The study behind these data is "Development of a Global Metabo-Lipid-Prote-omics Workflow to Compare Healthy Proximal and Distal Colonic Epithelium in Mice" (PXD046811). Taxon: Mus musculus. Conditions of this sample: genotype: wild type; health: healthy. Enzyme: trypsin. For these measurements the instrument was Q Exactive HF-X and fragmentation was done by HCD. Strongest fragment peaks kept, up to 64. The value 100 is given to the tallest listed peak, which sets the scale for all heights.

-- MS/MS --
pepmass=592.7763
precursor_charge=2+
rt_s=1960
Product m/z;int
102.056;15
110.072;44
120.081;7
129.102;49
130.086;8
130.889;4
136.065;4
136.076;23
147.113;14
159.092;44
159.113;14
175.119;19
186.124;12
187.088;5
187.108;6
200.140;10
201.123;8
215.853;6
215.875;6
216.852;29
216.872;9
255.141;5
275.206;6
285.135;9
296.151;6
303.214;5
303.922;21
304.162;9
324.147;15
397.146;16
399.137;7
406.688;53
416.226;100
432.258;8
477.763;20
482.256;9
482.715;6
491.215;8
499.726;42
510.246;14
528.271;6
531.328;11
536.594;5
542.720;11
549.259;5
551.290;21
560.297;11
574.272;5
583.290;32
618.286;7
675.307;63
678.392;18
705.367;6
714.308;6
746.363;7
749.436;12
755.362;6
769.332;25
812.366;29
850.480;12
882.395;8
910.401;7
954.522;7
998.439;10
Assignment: SVWHGSDPSGR (confident)
Chemical formula: C50H73N17O17; Calculated mass: 1183.5370 Da; Cleavages seen: 7 of 10; Protein's organism: Mus musculus; Observed mass: 1183.538 Da; Order not fixed by the main ion series: S6-D7, P8-G10
Ion assignments: 110.07 [imm H], 159.09 [imm W], 159.11 [a2], 175.12 [y1], 187.11 [b2], 296.15 [internal WH-CO], 324.15 [internal WH], 397.15 [internal HGSD], 406.69 [y8(2+)], 416.23 [y4], 491.22 [y9-NH3(2+)], 499.73 [y9(2+)], 510.25 [b4], 549.26 [y10(2+)], 618.29 [y6], 675.31 [y7], 769.33 [b7], 812.37 [y8], 998.44 [y9]